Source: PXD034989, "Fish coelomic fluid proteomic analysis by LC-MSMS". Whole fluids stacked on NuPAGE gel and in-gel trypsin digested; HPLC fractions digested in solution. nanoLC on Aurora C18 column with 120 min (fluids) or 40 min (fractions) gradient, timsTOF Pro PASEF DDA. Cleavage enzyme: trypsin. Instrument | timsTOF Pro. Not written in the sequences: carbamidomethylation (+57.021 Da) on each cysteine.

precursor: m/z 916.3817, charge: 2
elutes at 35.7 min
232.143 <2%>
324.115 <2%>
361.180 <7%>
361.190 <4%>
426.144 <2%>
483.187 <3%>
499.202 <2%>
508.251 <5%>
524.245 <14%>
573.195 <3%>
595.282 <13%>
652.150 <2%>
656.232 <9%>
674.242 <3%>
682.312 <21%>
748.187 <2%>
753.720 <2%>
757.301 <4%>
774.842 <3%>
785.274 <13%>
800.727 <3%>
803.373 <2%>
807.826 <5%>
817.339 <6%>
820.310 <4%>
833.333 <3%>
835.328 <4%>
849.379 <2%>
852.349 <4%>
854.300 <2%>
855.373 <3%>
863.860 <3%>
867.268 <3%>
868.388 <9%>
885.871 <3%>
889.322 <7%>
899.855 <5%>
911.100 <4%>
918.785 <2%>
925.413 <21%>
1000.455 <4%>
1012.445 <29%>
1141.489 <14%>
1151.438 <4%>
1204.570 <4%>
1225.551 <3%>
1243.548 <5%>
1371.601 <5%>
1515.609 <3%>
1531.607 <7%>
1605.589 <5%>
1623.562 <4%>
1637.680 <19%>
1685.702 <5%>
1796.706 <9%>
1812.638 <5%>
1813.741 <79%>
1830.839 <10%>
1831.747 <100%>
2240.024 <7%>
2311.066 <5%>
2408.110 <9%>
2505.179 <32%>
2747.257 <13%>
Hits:
1. QATCETESGWSAYEGR - 0.99
Modifications: only the fixed ones
Formula: C75H110N22O30S
Precursor error: +0.5 ppm
Bond coverage: 11 of 15
Order not fixed by the main ion series: A2-T3, C4-T6, G15-R16
Ions assigned: 232.14 = y2; 361.18 = y3; 524.25 = y4; 573.20 = b5-NH3; 595.28 = y5; 674.24 = b6-NH3; 682.31 = y6; 757.30 = y13-H2O++; 807.83 = y14-H2O++; 820.31 = b7; 852.35 = y15++; 868.39 = y7; 925.41 = y8; 1012.45 = y9; 1141.49 = y10; 1531.61 = y13; 1831.75 = precursor